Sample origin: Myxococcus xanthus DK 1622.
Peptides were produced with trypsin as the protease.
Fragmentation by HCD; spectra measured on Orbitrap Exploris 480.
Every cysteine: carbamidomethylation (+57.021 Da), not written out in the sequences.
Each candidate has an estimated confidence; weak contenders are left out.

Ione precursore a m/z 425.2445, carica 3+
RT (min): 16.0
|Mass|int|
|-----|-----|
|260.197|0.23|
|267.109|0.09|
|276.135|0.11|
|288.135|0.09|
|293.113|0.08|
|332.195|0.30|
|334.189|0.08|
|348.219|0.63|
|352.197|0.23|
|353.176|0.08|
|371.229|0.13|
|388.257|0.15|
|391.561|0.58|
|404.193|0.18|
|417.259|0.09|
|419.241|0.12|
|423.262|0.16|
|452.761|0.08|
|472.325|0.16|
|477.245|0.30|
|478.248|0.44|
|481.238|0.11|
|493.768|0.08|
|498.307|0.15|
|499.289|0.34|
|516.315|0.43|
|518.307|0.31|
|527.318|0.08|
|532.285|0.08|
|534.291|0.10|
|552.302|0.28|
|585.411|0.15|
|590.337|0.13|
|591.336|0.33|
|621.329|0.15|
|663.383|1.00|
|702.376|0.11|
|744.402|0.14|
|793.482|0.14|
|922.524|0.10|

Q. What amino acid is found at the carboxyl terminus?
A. Lysine, i.e. K.

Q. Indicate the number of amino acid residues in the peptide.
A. 10 residues long.

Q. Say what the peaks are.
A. 260.20 = y2, 423.26 = y3, 552.30 = y4, 793.48 = y6, 922.52 = y7, 518.31 = y8 2+, 391.56 = y9 3+, 352.20 = b3, 481.24 = b4, 534.29 = y4-H2O, 452.76 = y7-H2O 2+, 334.19 = b3-H2O, 419.24 = p-H2O 3+, 371.23 = internal-IEK

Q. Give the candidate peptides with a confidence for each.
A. THIEKLEYLK [0.99]